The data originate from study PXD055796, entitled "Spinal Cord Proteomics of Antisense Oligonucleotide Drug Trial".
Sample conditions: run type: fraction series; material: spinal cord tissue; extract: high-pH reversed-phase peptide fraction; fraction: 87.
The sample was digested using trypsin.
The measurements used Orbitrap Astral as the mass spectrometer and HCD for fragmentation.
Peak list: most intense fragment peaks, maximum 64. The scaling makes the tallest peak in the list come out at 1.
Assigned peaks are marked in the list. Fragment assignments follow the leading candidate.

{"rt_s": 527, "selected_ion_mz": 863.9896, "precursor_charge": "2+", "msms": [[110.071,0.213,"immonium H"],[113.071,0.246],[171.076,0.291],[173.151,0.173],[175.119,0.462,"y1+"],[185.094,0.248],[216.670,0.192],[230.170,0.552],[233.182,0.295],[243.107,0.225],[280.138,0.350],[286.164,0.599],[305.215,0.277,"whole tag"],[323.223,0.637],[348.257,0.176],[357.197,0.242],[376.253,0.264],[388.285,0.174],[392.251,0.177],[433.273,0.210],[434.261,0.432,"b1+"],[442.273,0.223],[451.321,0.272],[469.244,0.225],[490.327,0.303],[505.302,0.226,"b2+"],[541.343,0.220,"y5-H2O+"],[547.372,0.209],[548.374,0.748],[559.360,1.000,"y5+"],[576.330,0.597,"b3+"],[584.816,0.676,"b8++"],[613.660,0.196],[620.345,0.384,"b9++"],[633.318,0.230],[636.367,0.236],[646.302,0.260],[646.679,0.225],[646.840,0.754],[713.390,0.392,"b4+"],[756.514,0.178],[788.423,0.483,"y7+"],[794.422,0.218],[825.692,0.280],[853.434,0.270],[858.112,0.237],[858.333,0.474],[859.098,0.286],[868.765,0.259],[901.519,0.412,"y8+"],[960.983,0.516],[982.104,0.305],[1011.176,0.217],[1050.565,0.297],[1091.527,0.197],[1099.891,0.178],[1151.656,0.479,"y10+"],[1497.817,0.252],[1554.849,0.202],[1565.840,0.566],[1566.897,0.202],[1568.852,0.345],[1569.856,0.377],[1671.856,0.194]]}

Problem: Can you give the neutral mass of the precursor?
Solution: Evaluating 2 × (m/z − 1.00728) gives 1725.965 Da.

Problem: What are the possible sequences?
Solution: (tmtpro)-EAAHLLNDALSIR (high, 99%)